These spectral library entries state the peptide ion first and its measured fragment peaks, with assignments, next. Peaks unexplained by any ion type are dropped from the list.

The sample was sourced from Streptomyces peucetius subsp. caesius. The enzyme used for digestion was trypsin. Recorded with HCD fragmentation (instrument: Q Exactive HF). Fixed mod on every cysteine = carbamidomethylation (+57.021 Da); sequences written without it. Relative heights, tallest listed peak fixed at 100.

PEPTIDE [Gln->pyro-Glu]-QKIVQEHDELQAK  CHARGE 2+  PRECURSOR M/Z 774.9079
110.072	12 imm(H)
129.103	100 y1-H2O
130.087	34 y1-NH3
147.113	58 y1
200.104	23 QA internal
200.140	12 y2-H2O
201.124	12 y2-NH3
218.150	62 y2
222.124	20 b2-H2O
240.135	70 b2
242.151	12 LQ internal
313.188	18 LQA internal
325.227	13 a3
329.183	21 y3-NH3
335.208	45 b3-H2O
353.219	62 b3
357.179	20 VQE internal
424.295	26 a4
452.289	26 b4
459.290	24 y4
470.261	15 IVQE internal
588.335	21 y5
598.802	26 y10(2+)
666.339	12 b11(2+)
703.369	28 y6
766.388	19 precursor-NH3(2+)
840.424	47 y7
846.457	13 b7
961.473	12 b8
969.463	42 y8
1080.514	23 y9-NH3
1090.528	18 b9
1097.513	35 y9
1196.587	26 y10
1203.606	27 b10
1331.674	22 b11
Estimated confidence: 99%

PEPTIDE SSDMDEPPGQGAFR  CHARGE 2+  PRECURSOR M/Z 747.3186
104.053	4 imm(M)
120.081	12 imm(F)
129.066	6 GA internal
147.077	4 a2
157.061	7 b2-H2O
158.093	5 y1-NH3
175.119	39 y1
219.080	9 DM-CO internal
245.077	7 DE internal
247.076	9 DM internal
272.088	22 b3-H2O
290.099	26 b3
362.104	7 DMD internal
366.693	6 y7(2+)
415.221	27 y8(2+)
450.244	7 y4
518.156	6 b5-H2O
536.165	6 b5
635.323	6 y6
732.378	21 y7
812.408	6 y8-NH3
829.432	100 y8
958.484	12 y9
1073.498	15 y10
Estimated confidence: 99%

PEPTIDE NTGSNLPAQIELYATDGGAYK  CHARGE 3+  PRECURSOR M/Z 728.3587
169.097	28 PA internal
188.103	18 a2
200.103	15 AQ internal
207.113	19 YA-CO internal
215.139	35 IE-CO internal
216.098	45 b2
228.134	30 NL internal
235.110	15 YA internal
242.150	26 QI internal
243.135	29 IE internal
297.156	88 PAQ internal
310.177	35 y2
410.239	23 LPAQ internal
495.256	97 y5
539.281	39 PAQIE internal
569.263	43 b6-H2O
570.253	51 b6-NH3
587.281	52 b6
610.284	37 y6
711.333	87 y7
764.362	27 y8-H2O
782.369	100 y8
865.410	17 b9-H2O
866.404	24 b9-NH3
883.431	52 b9
945.433	86 y9
1058.522	52 y10
1125.555	33 b11
1187.558	38 y11
1300.634	16 y12
Estimated confidence: 99%